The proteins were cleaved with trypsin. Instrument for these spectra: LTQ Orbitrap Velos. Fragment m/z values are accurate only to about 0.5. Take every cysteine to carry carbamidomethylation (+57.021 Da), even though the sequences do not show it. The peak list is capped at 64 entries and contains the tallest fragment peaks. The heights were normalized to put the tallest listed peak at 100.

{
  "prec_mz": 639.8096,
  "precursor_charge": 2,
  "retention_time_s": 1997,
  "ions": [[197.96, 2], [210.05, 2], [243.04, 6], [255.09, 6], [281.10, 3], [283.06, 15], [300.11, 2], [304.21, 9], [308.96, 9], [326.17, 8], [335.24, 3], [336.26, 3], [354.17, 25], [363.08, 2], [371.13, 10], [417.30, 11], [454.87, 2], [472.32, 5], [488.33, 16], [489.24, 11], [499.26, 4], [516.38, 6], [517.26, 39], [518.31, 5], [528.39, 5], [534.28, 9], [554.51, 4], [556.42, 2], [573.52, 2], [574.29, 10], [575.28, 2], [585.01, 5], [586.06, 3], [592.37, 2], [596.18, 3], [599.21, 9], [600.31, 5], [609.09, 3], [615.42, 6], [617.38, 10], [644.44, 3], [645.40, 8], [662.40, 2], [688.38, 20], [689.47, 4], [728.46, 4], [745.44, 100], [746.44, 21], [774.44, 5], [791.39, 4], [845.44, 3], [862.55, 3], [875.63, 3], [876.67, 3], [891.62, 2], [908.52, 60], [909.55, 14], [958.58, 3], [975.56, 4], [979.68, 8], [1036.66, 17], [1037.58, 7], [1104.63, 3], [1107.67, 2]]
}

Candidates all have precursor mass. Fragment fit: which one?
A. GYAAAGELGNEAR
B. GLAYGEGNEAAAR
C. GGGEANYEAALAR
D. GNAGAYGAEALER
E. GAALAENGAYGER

(D)

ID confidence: very strong
Fragment matches: 304.21 y2 | 417.30 y3 | 488.33 y4 | 617.38 y5 | 688.38 y6 | 745.44 y7 | 908.52 y8 | 454.87 y8^2 | 979.68 y9 | 1036.66 y10 | 1107.67 y11 | 243.04 b3 | 300.11 b4 | 371.13 b5 | 534.28 b6 | 662.40 b8 | 791.39 b9 | 862.55 b10 | 975.56 b11 | 1104.63 b12 | 728.46 y7-NH3 | 283.06 b4-NH3 | 354.17 b5-NH3 | 517.26 b6-NH3 | 574.29 b7-NH3 | 645.40 b8-NH3 | 774.44 b9-NH3 | 845.44 b10-NH3 | 518.31 b6-NH3 13C | 575.28 b7-NH3 13C | 689.47 y6 13C | 746.44 y7 13C | 909.55 y8 13C | 1037.58 y10 13C